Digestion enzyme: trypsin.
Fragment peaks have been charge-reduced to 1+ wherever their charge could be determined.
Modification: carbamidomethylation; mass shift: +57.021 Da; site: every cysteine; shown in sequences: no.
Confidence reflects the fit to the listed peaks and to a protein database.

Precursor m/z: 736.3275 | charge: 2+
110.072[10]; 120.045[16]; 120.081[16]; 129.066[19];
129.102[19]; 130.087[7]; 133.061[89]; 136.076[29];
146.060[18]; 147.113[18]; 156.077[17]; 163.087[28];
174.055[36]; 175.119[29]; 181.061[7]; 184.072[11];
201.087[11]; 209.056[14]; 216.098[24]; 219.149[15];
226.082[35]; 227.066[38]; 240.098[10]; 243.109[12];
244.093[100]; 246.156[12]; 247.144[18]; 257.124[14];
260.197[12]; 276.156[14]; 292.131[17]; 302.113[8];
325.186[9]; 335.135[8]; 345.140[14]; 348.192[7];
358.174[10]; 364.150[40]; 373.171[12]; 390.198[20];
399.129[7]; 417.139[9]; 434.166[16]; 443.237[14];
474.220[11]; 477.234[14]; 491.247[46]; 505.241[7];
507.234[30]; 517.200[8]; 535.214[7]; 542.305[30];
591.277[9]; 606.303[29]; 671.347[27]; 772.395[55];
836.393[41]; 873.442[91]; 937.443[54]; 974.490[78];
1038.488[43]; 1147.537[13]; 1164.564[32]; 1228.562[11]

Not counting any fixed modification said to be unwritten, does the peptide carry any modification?
Yes. Modification entry: oxidation to kynurenine on W3 and oxidation on M10.

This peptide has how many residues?
Peptide length = 12 residues.

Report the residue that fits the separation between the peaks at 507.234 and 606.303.
The gap comes to 99.069. The residue that fits is valine (V), residue mass 99.068.

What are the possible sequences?
DQW[Trp->Kynurenin]TTTEVNM[Oxidation]AR [0.90]

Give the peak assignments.
175.119 -> y1, 216.098 -> a2, 226.082 -> b2-H2O, 227.066 -> b2-NH3, 244.093 -> b2, 246.156 -> y2, 417.139 -> b3-NH3, 434.166 -> b3, 443.237 -> y4-CH4SO, 507.234 -> y4, 517.200 -> b4-H2O, 535.214 -> b4, 542.305 -> y5-CH4SO, 606.303 -> y5, 671.347 -> y6-CH4SO, 772.395 -> y7-CH4SO, 836.393 -> y7, 873.442 -> y8-CH4SO, 937.443 -> y8, 974.490 -> y9-CH4SO, 1038.488 -> y9, 1164.564 -> y10-CH4SO, 1228.562 -> y10

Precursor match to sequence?
The computed m/z is 736.3277; the error is therefore -0.3 ppm.

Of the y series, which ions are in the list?
y1, y2, y4, y5, y7, y8, y9 and y10.

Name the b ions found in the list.
b2, b3 and b4.